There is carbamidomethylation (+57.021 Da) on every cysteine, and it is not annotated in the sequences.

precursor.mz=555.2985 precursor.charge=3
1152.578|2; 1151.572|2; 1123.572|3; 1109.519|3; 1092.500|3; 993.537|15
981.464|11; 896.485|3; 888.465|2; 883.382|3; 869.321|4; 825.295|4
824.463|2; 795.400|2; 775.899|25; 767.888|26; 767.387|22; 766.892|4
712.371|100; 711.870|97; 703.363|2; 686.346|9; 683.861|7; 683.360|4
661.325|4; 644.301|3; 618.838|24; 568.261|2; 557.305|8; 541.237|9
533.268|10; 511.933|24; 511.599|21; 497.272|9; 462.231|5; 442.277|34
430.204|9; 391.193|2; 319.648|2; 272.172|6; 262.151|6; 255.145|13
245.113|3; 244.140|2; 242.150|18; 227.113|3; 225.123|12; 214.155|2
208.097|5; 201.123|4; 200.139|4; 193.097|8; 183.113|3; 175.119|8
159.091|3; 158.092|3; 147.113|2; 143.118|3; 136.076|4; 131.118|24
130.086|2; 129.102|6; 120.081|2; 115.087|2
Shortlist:
1. IQGESRPPIEDGLPR, probability 99%
Modifications: none
Theoretical neutral mass: 1662.8689 Da
Precursor error: +2.8 ppm
Share of listed intensity explained: 68%
Source protein: Pyrophosphate--fructose 6-phosphate 1-phosphotransferase (pfp, A3DCA6)
Protein positions: 390-404
Neutral mass: 1662.874 Da
What each peak is: 175.119 is y1, 272.172 is y2, 442.277 is y4, 557.305 is y5, 686.346 is y6, 896.485 is y8, 993.537 is y9, 497.272 is y9^2, 618.838 is y11^2, 683.360 is y12^2, 711.870 is y13^2, 775.899 is y14^2, 242.150 is b2, 158.092 is y1-NH3, 255.145 is y2-NH3, 703.363 is y13-NH3^2, 766.892 is y14-H2O^2, 767.387 is y14-NH3^2, 225.123 is b2-NH3, 214.155 is a2, 244.140 is int(SR), 430.204 is int(GESR), 712.371 is y13^2+i, 767.888 is y14-NH3^2+i

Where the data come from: Sample details: organism: SEM1b microbial consortium (Ruminiclostridium thermocellum, Coprothermobacter proteolyticus, Methanothermobacter thermautotrophicus and others); material: cells from culture; medium: spruce cellulose medium; time: 23 h. The peptides come from proteins digested with trypsin. Fragmentation was carried out by HCD, with Q Exactive as the instrument.